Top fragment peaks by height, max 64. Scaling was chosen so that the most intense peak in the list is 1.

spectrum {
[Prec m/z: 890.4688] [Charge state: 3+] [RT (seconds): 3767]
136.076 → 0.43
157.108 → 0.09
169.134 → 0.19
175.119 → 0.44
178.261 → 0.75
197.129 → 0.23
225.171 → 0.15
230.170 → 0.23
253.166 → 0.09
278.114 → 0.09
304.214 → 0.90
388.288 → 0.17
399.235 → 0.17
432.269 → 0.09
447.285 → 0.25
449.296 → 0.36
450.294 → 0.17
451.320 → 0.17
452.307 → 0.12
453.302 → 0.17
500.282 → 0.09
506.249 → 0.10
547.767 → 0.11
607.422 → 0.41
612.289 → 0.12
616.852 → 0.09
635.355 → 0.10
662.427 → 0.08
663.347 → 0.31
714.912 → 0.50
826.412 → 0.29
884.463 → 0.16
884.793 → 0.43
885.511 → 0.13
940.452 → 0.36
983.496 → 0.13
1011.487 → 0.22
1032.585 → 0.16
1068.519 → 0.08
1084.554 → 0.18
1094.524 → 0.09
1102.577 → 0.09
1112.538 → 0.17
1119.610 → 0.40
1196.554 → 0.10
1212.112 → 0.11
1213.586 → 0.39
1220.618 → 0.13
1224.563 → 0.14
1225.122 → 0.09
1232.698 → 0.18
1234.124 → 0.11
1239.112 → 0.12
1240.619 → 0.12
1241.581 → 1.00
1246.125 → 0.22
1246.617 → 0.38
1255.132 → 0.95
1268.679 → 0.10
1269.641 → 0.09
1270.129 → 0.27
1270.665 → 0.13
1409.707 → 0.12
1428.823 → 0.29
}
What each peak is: 175.119 [y1] | 607.422 [y2] | 304.214 [y2 2+] | 885.511 [y4] | 1032.585 [y5] | 1119.610 [y6] | 1232.698 [y7] | 616.852 [y7 2+] | 1428.823 [y9] | 714.912 [y9 2+] | 399.235 [b3] | 500.282 [b4] | 663.347 [b5] | 826.412 [b6] | 940.452 [b7] | 1011.487 [b8] | 506.249 [b8 2+] | 1112.538 [b9] | 1241.581 [b10] | 157.108 [y1-H2O] | 1102.577 [y6-NH3] | 253.166 [b2-NH3] | 1094.524 [b9-H2O] | 547.767 [b9-H2O 2+] | 1224.563 [b10-NH3] | 612.289 [b10-H2O 2+] | 635.355 [a5] | 983.496 [a8] | 1213.586 [a10] | 884.463 [precursor-H2O 3+] | 884.793 [precursor-NH3 3+] | 169.134 [internal PV-CO] | 197.129 [internal PV] | 278.114 [internal YN] | 136.076 [imm(Y)]
Likeliest peptide: RLETYYNATEPVISFYDK(tmtpro)R 99%
Formula: C116[13C]7H186N28[15N]2O36
Monoisotopic mass: 2668.3822 Da
Precursor error: +0.9 ppm
Intensity explained: 60%
Protein: Adenylate kinase isoenzyme 1 (Ak1, Q9R0Y5)
Protein positions: 149-167
Organism: Mus musculus
Measured neutral mass: 2668.385 Da
Order taken from the database: R1-E3, P11-V12, Y16-D17

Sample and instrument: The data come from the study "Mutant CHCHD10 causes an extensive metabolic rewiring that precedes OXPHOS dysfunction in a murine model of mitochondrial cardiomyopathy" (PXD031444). Species of origin: Mus musculus. Conditions of this sample: material: heart. Proteins were proteolysed with trypsin. Recorded with HCD fragmentation (instrument: Orbitrap Fusion Lumos).